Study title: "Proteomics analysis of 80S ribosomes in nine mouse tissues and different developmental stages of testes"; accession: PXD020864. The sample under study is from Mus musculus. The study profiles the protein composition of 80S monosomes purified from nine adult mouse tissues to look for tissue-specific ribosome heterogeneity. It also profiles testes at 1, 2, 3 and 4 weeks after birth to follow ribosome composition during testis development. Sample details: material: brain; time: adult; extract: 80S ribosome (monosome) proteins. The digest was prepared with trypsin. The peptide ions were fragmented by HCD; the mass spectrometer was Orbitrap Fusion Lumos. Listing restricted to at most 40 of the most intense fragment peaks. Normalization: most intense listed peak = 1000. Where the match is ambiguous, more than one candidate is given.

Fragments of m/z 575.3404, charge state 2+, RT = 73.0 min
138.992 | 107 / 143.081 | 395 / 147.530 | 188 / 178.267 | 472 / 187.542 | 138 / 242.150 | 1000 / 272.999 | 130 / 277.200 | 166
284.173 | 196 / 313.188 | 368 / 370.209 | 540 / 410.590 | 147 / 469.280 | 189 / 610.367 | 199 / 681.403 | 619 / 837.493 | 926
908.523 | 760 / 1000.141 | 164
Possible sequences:
  (carb)-VVAGVAAALAHK (0.90)
Formula: C51H88N16O14; Precursor mass error: -0.3 ppm; Intensity explained: 77%; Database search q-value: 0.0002; Measured neutral mass: 1148.666 Da; Order taken from the database: A7-A10, H11-K12
What each peak is: 284.173 is y2 | 610.367 is y6 | 681.403 is y7 | 837.493 is y9 | 908.523 is y10 | 143.081 is b1 | 242.150 is b2 | 313.188 is b3 | 370.209 is b4 | 469.280 is b5